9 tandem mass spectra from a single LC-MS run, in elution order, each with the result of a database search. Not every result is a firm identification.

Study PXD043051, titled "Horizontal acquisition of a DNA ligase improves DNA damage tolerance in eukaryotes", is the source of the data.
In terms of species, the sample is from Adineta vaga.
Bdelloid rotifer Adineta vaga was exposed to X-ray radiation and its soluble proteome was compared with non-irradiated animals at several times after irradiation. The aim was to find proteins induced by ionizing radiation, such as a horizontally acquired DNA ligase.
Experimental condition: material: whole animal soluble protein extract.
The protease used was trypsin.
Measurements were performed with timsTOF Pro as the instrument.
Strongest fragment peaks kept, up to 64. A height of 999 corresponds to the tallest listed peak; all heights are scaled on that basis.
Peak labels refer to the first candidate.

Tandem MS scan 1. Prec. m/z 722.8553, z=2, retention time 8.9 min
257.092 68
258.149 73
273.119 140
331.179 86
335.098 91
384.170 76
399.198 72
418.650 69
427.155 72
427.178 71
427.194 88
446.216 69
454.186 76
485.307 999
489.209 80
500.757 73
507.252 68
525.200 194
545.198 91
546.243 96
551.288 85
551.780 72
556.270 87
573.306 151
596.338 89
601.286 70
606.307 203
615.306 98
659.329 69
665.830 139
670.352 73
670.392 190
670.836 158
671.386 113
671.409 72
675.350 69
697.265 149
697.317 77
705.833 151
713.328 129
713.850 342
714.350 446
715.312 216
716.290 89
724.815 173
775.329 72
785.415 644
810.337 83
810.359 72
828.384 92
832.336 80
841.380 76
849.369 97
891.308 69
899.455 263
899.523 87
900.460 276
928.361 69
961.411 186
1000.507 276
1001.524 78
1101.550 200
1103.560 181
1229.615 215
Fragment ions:
* 485.307 = y4
* 670.392 = y6 +GQ
* 785.415 = y7 +N(deam)
* 899.455 = y8 +N
* 1000.507 = y9 +T
* 500.757 = y9^2
* 1101.550 = y10 +T
* 551.288 = y10^2
* 1229.615 = y12 +GA
* 615.306 = y12^2
* 665.830 = y13^2 +T
* 273.119 = b3 +NTG
* 546.243 = b6 +ATT
* 775.329 = b8 +NN(deam)
* 832.336 = b9 +G
* 258.149 = y2-17
* 596.338 = y5-17
* 606.307 = y12-18^2
* 427.194 = b5-18
* 713.850 = precursor-18^2
* 714.350 = precursor-17^2
* 900.460 = y8+i
Proposed sequence: NTGATTNN(deam)GQPLQK
Estimated confidence: 0.98
Other candidates: none
Modified residues: deamidation on N8
Error: +0.5 ppm

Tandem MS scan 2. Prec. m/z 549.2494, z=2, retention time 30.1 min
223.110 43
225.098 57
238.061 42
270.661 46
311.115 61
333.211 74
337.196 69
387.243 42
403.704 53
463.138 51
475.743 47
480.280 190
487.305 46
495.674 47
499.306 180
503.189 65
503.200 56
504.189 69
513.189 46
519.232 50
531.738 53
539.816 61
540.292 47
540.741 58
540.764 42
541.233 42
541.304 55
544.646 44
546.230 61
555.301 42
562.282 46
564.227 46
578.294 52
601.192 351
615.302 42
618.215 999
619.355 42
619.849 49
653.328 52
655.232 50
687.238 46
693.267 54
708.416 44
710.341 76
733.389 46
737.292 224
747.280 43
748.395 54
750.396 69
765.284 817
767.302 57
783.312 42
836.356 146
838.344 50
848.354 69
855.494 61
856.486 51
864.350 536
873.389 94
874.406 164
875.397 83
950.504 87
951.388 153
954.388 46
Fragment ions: none made
Proposed sequence: no confident match

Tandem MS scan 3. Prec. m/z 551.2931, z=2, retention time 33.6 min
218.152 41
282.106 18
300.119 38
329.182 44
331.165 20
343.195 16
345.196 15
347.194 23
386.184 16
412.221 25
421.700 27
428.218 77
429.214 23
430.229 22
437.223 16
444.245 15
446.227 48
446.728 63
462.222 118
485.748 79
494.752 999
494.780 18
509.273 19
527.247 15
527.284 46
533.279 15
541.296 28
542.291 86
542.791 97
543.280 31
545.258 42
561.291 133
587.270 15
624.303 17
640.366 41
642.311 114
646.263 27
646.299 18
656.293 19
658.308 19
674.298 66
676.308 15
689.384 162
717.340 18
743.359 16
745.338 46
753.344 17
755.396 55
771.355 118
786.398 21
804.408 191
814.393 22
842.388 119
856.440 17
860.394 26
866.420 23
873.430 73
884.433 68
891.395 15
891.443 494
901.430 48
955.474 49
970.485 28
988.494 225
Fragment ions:
* 218.152 = y2 +AK
* 347.194 = y3 +E
* 462.222 = y4 +D
* 561.291 = y5 +V
* 689.384 = y6 +K
* 345.196 = y6^2
* 804.408 = y7 +D
* 891.443 = y8 +S
* 446.227 = y8^2
* 988.494 = y9 +P
* 494.752 = y9^2
* 541.296 = b5
* 640.366 = b6 +V
* 755.396 = b7 +D
* 884.433 = b8 +E
* 955.474 = b9 +A
* 329.182 = y3-18
* 543.280 = y5-18
* 786.398 = y7-18
* 873.430 = y8-18
* 437.223 = y8-18^2
* 970.485 = y9-18
* 485.748 = y9-18^2
* 866.420 = b8-18
* 856.440 = a8
* 542.291 = precursor-18^2
* 300.119 = internal-PSD
* 343.195 = internal-DKV
* 428.218 = internal-PSDK
* 430.229 = internal-SDKV
* 527.284 = internal-PSDKV
* 642.311 = internal-PSDKVD
* 542.791 = precursor-18^2+i
Proposed sequence: LPSDKVDEAK
Estimated confidence: 0.99
Other candidates: none
Modified residues: none
Error: +0.3 ppm
Termini: one end was not made by the enzyme

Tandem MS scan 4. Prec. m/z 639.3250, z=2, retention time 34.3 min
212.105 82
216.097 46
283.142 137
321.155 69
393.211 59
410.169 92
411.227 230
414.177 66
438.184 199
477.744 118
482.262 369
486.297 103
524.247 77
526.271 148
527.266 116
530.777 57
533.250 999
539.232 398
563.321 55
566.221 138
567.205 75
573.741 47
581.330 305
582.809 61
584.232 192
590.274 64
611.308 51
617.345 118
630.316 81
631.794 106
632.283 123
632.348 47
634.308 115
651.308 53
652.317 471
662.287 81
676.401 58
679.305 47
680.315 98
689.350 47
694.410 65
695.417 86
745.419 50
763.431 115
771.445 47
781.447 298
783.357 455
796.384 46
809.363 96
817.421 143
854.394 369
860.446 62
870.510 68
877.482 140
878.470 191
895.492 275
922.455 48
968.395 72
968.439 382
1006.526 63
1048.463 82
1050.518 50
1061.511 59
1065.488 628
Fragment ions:
* 411.227 = y3 +YTK
* 482.262 = y4 +A
* 581.330 = y5 +V
* 694.410 = y6 +L
* 781.447 = y7 +S
* 895.492 = y8 +N
* 1006.526 = y9 +E(-h2o)
* 584.232 = b6
* 796.384 = b8 +LV
* 393.211 = y3-18
* 563.321 = y5-18
* 676.401 = y6-18
* 763.431 = y7-18
* 877.482 = y8-18
* 878.470 = y8-17
* 566.221 = b6-18
* 567.205 = b6-17
* 679.305 = b7-18
* 630.316 = precursor-18^2
Proposed sequence: EAAE(-h2o)NSLVAYTK
Estimated confidence: 0.45
Other candidates: E(-h2o)AAENSLVAYTK (confidence 0.45)
Localization is not certain.

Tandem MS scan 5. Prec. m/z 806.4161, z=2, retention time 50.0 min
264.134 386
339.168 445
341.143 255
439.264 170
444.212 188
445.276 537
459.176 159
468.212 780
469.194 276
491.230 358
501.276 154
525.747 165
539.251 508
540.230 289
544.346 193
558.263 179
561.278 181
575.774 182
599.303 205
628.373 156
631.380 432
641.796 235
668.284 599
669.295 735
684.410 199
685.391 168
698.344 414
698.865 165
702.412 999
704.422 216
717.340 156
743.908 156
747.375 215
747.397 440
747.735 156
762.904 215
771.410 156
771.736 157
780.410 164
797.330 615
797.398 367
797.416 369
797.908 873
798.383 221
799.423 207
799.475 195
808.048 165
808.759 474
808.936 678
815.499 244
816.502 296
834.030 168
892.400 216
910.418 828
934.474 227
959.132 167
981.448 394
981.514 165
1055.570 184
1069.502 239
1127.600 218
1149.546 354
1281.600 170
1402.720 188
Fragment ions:
* 445.276 = y4
* 544.346 = y5 +V
* 631.380 = y6 +S
* 702.412 = y7 +A
* 815.499 = y8 +I
* 1055.570 = y10 +EE(-h2o)
* 797.330 = b7
* 910.418 = b8 +I
* 981.448 = b9 +A
* 1281.600 = b12 +SVN
* 684.410 = y7-18
* 685.391 = y7-17
* 339.168 = b3-18
* 468.212 = b4-18
* 469.194 = b4-17
* 539.251 = b5-18
* 540.230 = b5-17
* 668.284 = b6-18
* 892.400 = b8-18
* 1149.546 = b11-18
* 797.416 = precursor-18^2
* 797.908 = precursor-17^2
Proposed sequence: QVEEAEE(-h2o)IASVNLAK
Estimated confidence: 0.50
Other candidates: QVEEAE(-h2o)EIASVNLAK (confidence 0.40)
Localization is not certain.

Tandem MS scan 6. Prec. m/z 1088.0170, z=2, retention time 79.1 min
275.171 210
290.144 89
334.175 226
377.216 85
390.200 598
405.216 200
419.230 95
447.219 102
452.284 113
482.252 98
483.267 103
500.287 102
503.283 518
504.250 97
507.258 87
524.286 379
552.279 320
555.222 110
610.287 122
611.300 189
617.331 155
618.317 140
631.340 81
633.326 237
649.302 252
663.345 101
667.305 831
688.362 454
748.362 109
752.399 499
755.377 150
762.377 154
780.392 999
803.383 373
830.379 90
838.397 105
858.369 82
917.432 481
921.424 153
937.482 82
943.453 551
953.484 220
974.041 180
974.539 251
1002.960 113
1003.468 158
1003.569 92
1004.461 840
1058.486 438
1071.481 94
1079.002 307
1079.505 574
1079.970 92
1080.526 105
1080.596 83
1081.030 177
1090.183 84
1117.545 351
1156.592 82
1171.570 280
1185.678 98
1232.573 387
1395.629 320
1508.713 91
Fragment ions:
* 275.171 = y2 +QK
* 390.200 = y3 +D
* 503.283 = y4 +I
* 688.362 = y6 +GQ
* 803.383 = y7 +D
* 917.432 = y8 +N
* 1004.461 = y9 +S
* 1117.545 = y10 +I
* 1232.573 = y11 +D
* 1395.629 = y12 +Y
* 631.340 = b6
Proposed sequence: LGLAFEM(ox)YDISNDGQIDQK selected as M+2
Estimated confidence: 0.99
Other candidates: none
Modified residues: oxidation on M7

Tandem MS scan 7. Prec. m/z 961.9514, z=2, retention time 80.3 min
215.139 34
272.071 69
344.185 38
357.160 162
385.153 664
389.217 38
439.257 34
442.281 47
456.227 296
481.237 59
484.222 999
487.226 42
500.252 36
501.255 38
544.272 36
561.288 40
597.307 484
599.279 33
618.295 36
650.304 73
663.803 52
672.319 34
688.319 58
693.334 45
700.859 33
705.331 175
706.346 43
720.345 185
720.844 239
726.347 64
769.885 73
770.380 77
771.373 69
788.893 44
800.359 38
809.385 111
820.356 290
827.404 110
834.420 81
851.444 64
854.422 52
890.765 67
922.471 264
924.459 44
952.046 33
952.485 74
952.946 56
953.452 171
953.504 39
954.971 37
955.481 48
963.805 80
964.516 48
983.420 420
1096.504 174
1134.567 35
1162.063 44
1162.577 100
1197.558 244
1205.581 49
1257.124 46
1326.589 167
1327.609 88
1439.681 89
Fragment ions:
* 481.237 = y4
* 618.295 = y5 +H
* 705.331 = y6 +S
* 820.356 = y7 +D
* 983.420 = y8 +Y
* 1096.504 = y9 +L
* 1197.558 = y10 +T
* 599.279 = y10^2
* 1326.589 = y11 +E
* 663.803 = y11^2
* 1439.681 = y12 +L
* 720.345 = y12^2
* 769.885 = y13^2 +V
* 272.071 = b2 +C(cam)Q(-nh3)
* 385.153 = b3 +L
* 484.222 = b4 +V
* 597.307 = b5 +L
* 726.347 = b6 +E
* 827.404 = b7 +T
* 809.385 = b7-18
* 922.471 = b8-18
* 357.160 = a3
* 456.227 = a4
* 952.946 = precursor-18^2
* 215.139 = internal-TL
* 720.844 = y12^2+i
* 770.380 = y13^2+i
Proposed sequence: C(cam)Q(-nh3)LVLETLYDSHNGYK
Estimated confidence: 0.75
Other candidates: none

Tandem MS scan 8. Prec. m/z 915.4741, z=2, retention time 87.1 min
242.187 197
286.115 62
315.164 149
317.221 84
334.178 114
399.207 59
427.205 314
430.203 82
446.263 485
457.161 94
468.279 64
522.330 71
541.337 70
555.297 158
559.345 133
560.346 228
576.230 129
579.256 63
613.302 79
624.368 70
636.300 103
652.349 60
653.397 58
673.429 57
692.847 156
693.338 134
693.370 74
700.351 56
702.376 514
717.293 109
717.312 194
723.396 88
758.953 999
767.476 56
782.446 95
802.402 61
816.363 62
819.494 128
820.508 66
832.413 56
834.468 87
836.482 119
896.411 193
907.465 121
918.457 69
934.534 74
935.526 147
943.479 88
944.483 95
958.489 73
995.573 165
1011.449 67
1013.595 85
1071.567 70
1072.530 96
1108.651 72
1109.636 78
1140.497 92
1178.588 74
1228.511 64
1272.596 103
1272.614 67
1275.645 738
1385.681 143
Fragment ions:
* 446.263 = y4
* 559.345 = y5 +I
* 819.494 = y7 +FL
* 934.534 = y8 +D
* 1178.588 = y10 +ED
* 1275.645 = y11 +P
* 702.376 = y12^2 +K
* 427.205 = b4
* 555.297 = b5 +K
* 652.349 = b6 +P
* 896.411 = b8 +ED
* 1011.449 = b9 +D
* 636.300 = b11^2 +FL
* 692.847 = b12^2 +I
* 315.164 = y3-18
* 541.337 = y5-18
* 693.370 = y12-18^2
* 1140.497 = b10-18
* 399.207 = a4
* 242.187 = internal-IK
* 457.161 = internal-PEDD
* 468.279 = internal-IKPE
* 717.312 = internal-PEDDFL
Proposed sequence: C(pyrocam)GIIKPEDDFLILEGK
Estimated confidence: 0.35
Other candidates: none

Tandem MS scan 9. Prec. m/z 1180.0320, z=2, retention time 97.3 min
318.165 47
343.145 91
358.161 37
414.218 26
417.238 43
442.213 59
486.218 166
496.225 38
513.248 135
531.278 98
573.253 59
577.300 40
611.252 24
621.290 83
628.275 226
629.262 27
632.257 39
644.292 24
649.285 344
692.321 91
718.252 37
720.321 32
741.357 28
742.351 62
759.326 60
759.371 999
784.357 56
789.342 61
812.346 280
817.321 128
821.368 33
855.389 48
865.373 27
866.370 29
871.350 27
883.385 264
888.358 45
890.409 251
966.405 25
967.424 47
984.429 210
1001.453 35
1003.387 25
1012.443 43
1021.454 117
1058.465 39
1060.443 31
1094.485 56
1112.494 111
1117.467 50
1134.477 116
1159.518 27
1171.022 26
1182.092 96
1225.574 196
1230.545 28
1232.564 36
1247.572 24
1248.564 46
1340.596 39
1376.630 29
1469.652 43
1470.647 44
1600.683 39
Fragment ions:
* 318.165 = y3 +ADL
* 417.238 = y4 +V
* 531.278 = y5 +N
* 759.371 = y7 +PM
* 890.409 = y8 +M
* 1134.477 = y10 +DE
* 1247.572 = y11 +I
* 358.161 = b3 +DIE
* 486.218 = b4 +Q
* 649.285 = b5 +Y
* 812.346 = b6 +Y
* 883.385 = b7 +A
* 984.429 = b8 +T
* 1112.494 = b9 +Q
* 1225.574 = b10 +I
* 1340.596 = b11 +D
* 1469.652 = b12 +E
* 1600.683 = b13 +M
* 741.357 = y7-18
* 742.351 = y7-17
* 1001.453 = y9-18
* 1117.467 = y10-17
* 1230.545 = y11-17
* 632.257 = b5-17
* 865.373 = b7-18
* 866.370 = b7-17
* 966.405 = b8-18
* 1094.485 = b9-18
* 621.290 = a5
* 784.357 = a6
* 855.389 = a7
* 1171.022 = precursor-18^2
* 343.145 = internal-PMN
* 442.213 = internal-PMNV
* 513.248 = internal-PMNVA
* 628.275 = internal-PMNVAD
* 1470.647 = b12+i
Proposed sequence: DIEQYYATQIDEMPMNVADL
Estimated confidence: 0.99
Other candidates: none
Modified residues: none
Error: +4.2 ppm
Termini: one end was not made by the enzyme